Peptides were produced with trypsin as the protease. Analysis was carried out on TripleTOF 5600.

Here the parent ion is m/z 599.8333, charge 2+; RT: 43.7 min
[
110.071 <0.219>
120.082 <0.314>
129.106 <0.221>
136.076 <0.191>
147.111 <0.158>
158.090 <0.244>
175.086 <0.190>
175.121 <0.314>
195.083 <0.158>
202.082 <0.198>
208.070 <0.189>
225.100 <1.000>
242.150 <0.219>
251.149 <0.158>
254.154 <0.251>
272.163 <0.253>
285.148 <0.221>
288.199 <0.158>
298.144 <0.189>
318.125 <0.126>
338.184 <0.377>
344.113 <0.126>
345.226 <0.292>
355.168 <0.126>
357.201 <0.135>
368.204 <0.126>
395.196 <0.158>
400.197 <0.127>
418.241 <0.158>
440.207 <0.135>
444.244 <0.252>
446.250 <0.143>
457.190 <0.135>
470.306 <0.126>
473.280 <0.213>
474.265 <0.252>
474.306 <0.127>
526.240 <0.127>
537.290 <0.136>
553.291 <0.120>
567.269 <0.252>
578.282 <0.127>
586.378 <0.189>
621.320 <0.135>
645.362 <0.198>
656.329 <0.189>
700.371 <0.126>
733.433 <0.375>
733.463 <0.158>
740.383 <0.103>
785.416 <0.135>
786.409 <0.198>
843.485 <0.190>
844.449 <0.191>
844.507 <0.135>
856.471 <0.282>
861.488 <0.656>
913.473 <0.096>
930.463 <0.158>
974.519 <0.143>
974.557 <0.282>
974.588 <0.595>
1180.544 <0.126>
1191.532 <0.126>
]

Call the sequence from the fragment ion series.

For the precursor at m/z 599.8333 in charge state 2+, the neutral mass is 1197.652 Da.

y series, read from the C-terminus, beginning at water plus a proton (19.018):
y1 175.121: +156.103 = R
y2 288.199: +113.078 = L/I
y4 473.280: +185.081 = possibly A + N, or G + Q (order not shown)
y5 586.378: +113.098 = L/I
y6 733.433: +147.055 = F
y7 861.488: +128.055 = Q
y8 974.588: +113.100 = L/I
The whole peptide (MH+) lies 224.07 above the last y ion, matching possibly H + S (order not shown)

b ions: N-terminus first, starting mass one proton (1.007):
b2 225.100: +224.093 = possibly H + S (order not shown)
b3 338.184: +113.084 = L/I

These steps get as far as {224.093}LQFL{185.081}LR, leaving the gaps open. Any L could be I.

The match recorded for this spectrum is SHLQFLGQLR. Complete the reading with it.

The gap of 224.093 is SH, calculated 224.091.
The gap of 185.081 is GQ, calculated 185.080.
Calculated mass 1197.662 Da; observed 1197.652 Da.

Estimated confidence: confident, 99%
Fragment ions: 110.071 is H immonium, 120.082 is F immonium, 158.090 is y1-NH3, 175.121 is y1, 225.100 is b2, 288.199 is y2, 338.184 is b3, 473.280 is y4, 586.378 is y5, 733.433 is y6, 861.488 is y7, 974.588 is y8